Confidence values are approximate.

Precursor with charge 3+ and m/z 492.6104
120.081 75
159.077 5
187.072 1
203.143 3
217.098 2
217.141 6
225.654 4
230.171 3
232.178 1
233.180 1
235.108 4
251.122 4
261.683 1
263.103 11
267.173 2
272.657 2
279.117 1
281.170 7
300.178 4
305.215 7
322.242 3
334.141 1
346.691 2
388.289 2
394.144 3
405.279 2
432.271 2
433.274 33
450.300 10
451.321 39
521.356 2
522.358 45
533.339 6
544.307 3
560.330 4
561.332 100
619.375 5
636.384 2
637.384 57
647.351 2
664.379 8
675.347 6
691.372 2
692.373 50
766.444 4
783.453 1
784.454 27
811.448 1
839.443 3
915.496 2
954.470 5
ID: [TMTpro]-QQMFDAK[TMTpro]
ID confidence: 0.99
Chemical formula: C53[13C]14H108N12[15N]4O18S
Calculated monoisotopic mass: 1474.8099 Da
Precursor mass error: -0.4 ppm
Peptide ends: one end was not made by the enzyme
Order not shown by the fragments: none
Ion assignments: 451.321 y1, 522.358 y2, 261.683 y2^2, 637.384 y3, 784.454 y4, 915.496 y5, 433.274 b1, 561.332 b2, 692.373 b3, 839.443 b4, 954.470 b5, 619.375 y3-18, 766.444 y4-18, 544.307 b2-17, 675.347 b3-17, 405.279 a1, 533.339 a2, 664.379 a3, 811.448 a4, 159.077 internal DA-28, 187.072 internal DA, 235.108 internal FD-28, 251.122 internal MF-28, 263.103 internal FD, 279.117 internal MF, 334.141 internal FDA, 394.144 internal MFD, 120.081 immonium F, 305.215 tag ion

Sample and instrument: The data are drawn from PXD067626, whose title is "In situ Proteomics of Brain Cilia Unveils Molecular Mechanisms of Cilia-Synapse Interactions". This sample is of Mus musculus origin. Protein digestion was performed with trypsin. Fragmented using HCD.